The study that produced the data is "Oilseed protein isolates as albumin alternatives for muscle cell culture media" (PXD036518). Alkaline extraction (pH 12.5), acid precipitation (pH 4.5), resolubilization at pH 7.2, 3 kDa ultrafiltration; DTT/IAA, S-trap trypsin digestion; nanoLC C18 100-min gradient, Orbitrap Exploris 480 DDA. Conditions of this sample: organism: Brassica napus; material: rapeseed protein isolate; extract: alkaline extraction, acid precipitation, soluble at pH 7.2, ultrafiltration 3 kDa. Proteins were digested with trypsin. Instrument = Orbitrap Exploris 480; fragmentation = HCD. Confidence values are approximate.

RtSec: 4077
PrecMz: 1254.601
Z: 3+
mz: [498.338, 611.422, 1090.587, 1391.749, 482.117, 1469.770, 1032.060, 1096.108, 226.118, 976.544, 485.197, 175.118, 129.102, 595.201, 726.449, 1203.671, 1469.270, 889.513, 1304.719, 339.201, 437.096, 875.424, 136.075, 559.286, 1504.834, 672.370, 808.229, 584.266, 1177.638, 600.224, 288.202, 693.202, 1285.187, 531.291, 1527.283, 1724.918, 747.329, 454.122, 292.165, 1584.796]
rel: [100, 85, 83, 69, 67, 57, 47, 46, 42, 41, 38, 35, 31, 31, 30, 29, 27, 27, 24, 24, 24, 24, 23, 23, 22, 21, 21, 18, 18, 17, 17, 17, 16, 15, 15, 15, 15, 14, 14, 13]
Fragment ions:
m/z 175.118: y1
m/z 288.202: y2
m/z 498.338: y4
m/z 611.422: y5
m/z 726.449: y6
m/z 889.513: y7
m/z 976.544: y8
m/z 1090.587: y9
m/z 1203.671: y10
m/z 1304.719: y11
m/z 1391.749: y12
m/z 1504.834: y13
m/z 1724.918: y15
m/z 1032.060: y18^2
m/z 1096.108: y19^2
m/z 1177.638: y20^2
m/z 1469.270: y26^2
m/z 482.117: b4
m/z 595.201: b5
m/z 693.202: b6-17
m/z 808.229: b7-17
m/z 454.122: a4
m/z 226.118: int(PQ)
m/z 292.165: int(YK)
m/z 339.201: int(PQL)
m/z 485.197: int(PSNAD)
m/z 559.286: int(PQLGY)
m/z 584.266: int(PSNADV)
m/z 672.370: int(PQLGYI)
m/z 136.075: imm Y
m/z 1469.770: y26^2+i
Top candidate: C[Trioxidation]TDNLDDPSNADVYKPQLGYISTLNSYDLPILR [0.85]
Mods: trioxidation on C1 | Molecular formula: C163H253N41O59S | Explained intensity: 87% | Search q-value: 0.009 | Precursor neutral mass: 3760.781 Da